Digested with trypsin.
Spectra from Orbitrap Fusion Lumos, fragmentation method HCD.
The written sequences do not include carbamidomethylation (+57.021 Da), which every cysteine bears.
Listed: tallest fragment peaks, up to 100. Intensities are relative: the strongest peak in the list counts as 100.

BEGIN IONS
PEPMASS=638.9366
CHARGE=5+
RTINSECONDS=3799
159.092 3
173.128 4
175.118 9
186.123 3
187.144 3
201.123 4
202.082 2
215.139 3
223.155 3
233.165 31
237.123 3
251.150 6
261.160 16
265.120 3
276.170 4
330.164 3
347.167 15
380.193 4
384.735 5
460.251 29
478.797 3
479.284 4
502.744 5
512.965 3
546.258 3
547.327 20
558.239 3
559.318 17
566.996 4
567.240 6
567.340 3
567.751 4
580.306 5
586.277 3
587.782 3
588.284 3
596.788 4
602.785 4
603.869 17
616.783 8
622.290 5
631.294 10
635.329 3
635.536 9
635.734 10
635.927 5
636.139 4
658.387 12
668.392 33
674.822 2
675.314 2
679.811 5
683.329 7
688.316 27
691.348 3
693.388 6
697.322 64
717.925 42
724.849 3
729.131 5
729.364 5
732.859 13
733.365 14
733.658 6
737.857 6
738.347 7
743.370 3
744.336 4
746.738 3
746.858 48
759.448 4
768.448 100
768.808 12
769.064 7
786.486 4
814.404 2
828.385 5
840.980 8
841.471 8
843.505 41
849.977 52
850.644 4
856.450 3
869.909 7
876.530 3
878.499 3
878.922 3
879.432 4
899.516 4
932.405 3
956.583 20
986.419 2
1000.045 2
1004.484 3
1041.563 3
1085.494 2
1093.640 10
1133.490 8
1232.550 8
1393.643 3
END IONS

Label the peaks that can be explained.
- 175.118: y(1)
- 347.167: y(3)
- 460.251: y(4)
- 559.318: y(5)
- 658.387: y(6)
- 786.486: y(7)
- 843.505: y(8)
- 956.583: y(9)
- 478.797: y(9)++
- 1093.640: y(10)
- 547.327: y(10)++
- 603.869: y(11)++
- 668.392: y(12)++
- 717.925: y(13)++
- 768.448: y(14)++
- 849.977: y(15)++
- 566.996: y(15)+++
- 899.516: y(16)++
- 1000.045: y(18)++
- 261.160: b(2)
- 1004.484: b(8)
- 502.744: b(8)++
- 546.258: b(9)++
- 596.788: b(10)++
- 1393.643: b(12)
- 697.322: b(12)++
- 746.858: b(13)++
- 828.385: b(14)++
- 878.922: b(15)++
- 586.277: b(15)+++
- 384.735: y(7)-H2O++
- 759.448: y(14)-H2O++
- 840.980: y(15)-H2O++
- 841.471: y(15)-NH3++
- 1041.563: y(19)-H2O++
- 587.782: b(10)-H2O++
- 631.294: b(11)-H2O++
- 688.316: b(12)-H2O++
- 737.857: b(13)-H2O++
- 738.347: b(13)-NH3++
- 869.909: b(15)-H2O++
- 233.165: a(2)
- 635.329: parent-H2O^5
- 635.536: parent-NH3^5
- 173.128: TV-CO internal
- 186.123: GK internal
- 201.123: TV internal
- 202.082: SN internal
- 223.155: LH-CO internal
- 237.123: YT-CO internal
- 251.150: LH internal
- 265.120: YT internal
- 276.170: FK internal
- 330.164: TVE internal
- 380.193: ELH internal
- 588.284: b(10)-H2O++ isotope
- 635.734: parent-NH3^5 isotope

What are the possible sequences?
  FIFKESHDSTSNVYTVELHIGKVVLGDR (very high)

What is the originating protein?
Myosin-binding protein C, fast-type (Mybpc2, Q5XKE0), residues 100 to 127.